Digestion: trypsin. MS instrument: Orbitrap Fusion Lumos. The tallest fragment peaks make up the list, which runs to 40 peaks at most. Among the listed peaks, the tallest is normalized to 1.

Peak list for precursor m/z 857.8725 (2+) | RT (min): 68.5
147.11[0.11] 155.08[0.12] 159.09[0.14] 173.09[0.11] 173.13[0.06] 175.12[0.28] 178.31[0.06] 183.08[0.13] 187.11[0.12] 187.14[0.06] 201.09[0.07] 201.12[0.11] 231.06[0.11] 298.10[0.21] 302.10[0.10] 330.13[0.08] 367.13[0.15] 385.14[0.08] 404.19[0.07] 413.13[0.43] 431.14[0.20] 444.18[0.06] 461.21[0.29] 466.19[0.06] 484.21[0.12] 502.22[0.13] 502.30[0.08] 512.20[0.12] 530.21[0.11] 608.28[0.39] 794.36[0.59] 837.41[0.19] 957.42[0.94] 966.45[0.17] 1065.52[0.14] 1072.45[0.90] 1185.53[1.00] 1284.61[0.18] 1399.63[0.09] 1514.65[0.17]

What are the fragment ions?
  159.09 immonium W
  173.09 a_2
  175.12 y_1
  183.08 b_2-H2O
  201.09 b_2
  231.06 N[+0.9840]D internal
  298.10 b_3-H2O
  302.10 AN[+0.9840]D internal
  330.13 N[+0.9840]DV internal
  404.19 y_4
  413.13 b_4-H2O
  431.14 b_4
  444.18 y_5-NH3
  461.21 y_5
  502.22 a_5
  512.20 b_5-H2O
  530.21 b_5
  608.28 y_6
  794.36 y_7
  957.42 y_8
  1072.45 y_9
  1185.53 y_10
  1284.61 y_11
  1399.63 y_12
  1514.65 y_13

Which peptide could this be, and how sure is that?
EAN[+0.9840]DVLN[+0.9840]YWFGGGDR
Reliability: confident, 99%

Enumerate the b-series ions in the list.
b2, b4 and b5.

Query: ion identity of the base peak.
m/z 1185.53 is y_10: the last 10 residues (LNYWFGGGDR), charge 1+.